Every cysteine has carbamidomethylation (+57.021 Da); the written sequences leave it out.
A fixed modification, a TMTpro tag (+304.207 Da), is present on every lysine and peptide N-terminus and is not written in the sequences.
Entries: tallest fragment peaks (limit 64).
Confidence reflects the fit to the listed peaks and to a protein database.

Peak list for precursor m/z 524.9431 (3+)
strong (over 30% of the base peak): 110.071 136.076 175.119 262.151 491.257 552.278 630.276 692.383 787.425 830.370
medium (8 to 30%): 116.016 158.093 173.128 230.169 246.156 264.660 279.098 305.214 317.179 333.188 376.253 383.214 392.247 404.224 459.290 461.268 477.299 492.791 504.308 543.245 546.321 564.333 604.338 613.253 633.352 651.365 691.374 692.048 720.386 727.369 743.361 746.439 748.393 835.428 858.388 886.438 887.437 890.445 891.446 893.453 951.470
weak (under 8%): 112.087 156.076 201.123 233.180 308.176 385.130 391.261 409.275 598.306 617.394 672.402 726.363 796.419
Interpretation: ATSSSSGSLSATGR, probability 99%
Modifications: only the fixed ones
Molecular formula: C56[13C]7H110N18[15N]2O26
Monoisotopic mass: 1571.8076 Da
Mass error: -0.1 ppm
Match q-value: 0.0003
Organism: Homo sapiens
Stretches of unproven order: T12-G13
Assigned peaks:
112.087,Imm-R-NH3
158.093,y1-NH3
175.119,y1
305.214,tag ion
333.188,y3
376.253,b1
404.224,y4
459.290,b2-H2O
477.299,b2
491.257,y5
546.321,b3-H2O
564.333,b3
604.338,y6
633.352,b4-H2O
651.365,b4
691.374,y7
720.386,b5-H2O
748.393,y8
835.428,y9
951.470,b8-H2O
Likely also present: AQLEVQASQHR (3+), giving b2 504.308, y5 598.306, b3 617.394, y6 726.363, b4 746.439

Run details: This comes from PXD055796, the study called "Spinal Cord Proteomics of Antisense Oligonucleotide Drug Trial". The sample originates from Homo sapiens. Sample conditions: run type: fraction series; material: spinal cord tissue; extract: high-pH reversed-phase peptide fraction; fraction: 62. Digested with trypsin. Run on Orbitrap Astral, fragmented with HCD.